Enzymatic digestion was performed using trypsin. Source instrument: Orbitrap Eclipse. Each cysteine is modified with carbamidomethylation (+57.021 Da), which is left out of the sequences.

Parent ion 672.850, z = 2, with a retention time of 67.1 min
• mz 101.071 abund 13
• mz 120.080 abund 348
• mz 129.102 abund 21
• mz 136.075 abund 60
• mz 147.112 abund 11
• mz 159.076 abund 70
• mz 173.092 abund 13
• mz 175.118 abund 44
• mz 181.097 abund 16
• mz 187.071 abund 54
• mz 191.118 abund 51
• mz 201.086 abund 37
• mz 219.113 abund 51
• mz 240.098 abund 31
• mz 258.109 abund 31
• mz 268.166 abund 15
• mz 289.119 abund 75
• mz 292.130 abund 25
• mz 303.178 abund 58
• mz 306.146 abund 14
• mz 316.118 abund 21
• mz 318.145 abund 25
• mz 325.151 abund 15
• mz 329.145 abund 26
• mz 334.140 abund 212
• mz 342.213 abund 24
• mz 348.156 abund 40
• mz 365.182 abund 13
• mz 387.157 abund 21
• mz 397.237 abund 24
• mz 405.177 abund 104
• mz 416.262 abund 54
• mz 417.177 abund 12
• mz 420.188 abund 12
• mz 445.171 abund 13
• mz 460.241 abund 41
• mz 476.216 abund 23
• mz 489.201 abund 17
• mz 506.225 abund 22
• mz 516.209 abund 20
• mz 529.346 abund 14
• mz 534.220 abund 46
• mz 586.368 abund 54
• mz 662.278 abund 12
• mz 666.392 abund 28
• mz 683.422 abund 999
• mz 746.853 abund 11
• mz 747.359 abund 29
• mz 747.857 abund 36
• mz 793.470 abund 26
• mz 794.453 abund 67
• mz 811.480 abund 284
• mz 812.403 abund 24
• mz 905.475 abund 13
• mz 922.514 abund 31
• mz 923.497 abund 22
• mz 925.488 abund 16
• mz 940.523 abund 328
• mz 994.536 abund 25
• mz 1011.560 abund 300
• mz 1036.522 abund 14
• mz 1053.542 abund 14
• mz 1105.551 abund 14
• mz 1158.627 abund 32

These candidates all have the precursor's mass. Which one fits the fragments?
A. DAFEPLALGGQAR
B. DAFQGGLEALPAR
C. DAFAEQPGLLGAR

C, namely DAFAEQPGLLGAR.

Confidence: 0.99
Fragment matches:
175.118,y1 +R
303.178,y3 +GA
416.262,y4 +L
529.346,y5 +L
586.368,y6 +G
683.422,y7 +P
342.213,y7^2
811.480,y8 +Q
940.523,y9 +E
1011.560,y10 +A
1158.627,y11 +F
187.071,b2 +DA
334.140,b3 +F
405.177,b4 +A
534.220,b5 +E
662.278,b6 +Q
666.392,y7-17
794.453,y8-17
922.514,y9-18
923.497,y9-17
994.536,y10-17
516.209,b5-18
159.076,a2
306.146,a3
506.225,a5
173.092,int(AE-28)
191.118,int(AF-28)
201.086,int(AE)
219.113,int(AF)
240.098,int(EQ-18)
258.109,int(EQ)
268.166,int(PGL)
329.145,int(AEQ)
348.156,int(FAE)
476.216,int(FAEQ)
101.071,imm. Q
120.080,imm. F